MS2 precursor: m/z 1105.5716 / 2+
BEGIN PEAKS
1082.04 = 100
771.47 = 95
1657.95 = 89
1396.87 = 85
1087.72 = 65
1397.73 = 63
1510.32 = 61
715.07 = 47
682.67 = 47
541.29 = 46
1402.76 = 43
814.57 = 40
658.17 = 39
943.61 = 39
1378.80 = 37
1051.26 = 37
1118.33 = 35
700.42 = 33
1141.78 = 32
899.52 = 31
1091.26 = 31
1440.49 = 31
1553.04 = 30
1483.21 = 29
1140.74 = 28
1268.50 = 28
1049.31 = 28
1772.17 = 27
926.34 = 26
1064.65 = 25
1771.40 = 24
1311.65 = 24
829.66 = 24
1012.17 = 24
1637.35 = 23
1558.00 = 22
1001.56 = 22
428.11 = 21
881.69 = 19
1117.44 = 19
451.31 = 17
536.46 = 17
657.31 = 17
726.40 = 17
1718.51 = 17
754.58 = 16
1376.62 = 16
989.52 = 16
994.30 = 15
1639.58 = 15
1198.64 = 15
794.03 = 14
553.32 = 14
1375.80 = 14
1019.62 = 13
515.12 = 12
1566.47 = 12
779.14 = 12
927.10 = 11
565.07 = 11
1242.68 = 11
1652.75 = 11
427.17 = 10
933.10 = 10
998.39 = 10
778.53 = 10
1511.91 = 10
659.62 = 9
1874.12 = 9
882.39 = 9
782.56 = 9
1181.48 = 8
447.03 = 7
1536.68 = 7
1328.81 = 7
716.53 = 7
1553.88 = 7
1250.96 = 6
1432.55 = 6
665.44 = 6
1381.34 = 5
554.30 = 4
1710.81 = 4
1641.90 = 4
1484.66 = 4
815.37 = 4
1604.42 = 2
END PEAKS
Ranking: {"(+26.02)-FANSLVGVQQQLQAFNTYR": "90%"}
Monoisotopic mass: 2209.1280 Da | Precursor error: +0.3 ppm | Backbone bonds with an ion: 9 of 18 | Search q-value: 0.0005 | From protein: Spectrin beta chain, non-erythrocytic 1 (SPTBN1, Q01082) | Position in protein: 330-348 | Stretches of unproven order: F1-V6, G7-V8, N16-R19
Peak annotations:
- y4, 553.32
- y5 +F, 700.42
- y6 +A, 771.47
- y7 +Q, 899.52
- y9 +QL, 1140.74
- y10 +Q, 1268.50
- y11 +Q, 1396.87
- y13 +GV, 1553.04
- b6, 658.17
- b8 +GV, 814.57
- b11 +QQQ, 1198.64
- b12 +L, 1311.65
- b15 +QAF, 1657.95
- b4-18, 428.11
- b5-18, 541.29
- b11-17, 1181.48
- y4 13C, 554.30
- y11 13C, 1397.73
- y13 13C, 1553.88

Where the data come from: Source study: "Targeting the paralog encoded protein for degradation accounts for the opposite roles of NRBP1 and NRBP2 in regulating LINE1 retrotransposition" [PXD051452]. The sample was taken from Homo sapiens. Sample details: strain: MCF-7; material: cells; extract: immunoprecipitate, in-gel trypsin digest. Protein digestion was performed with trypsin. Fragment tolerance: 0.5 m/z.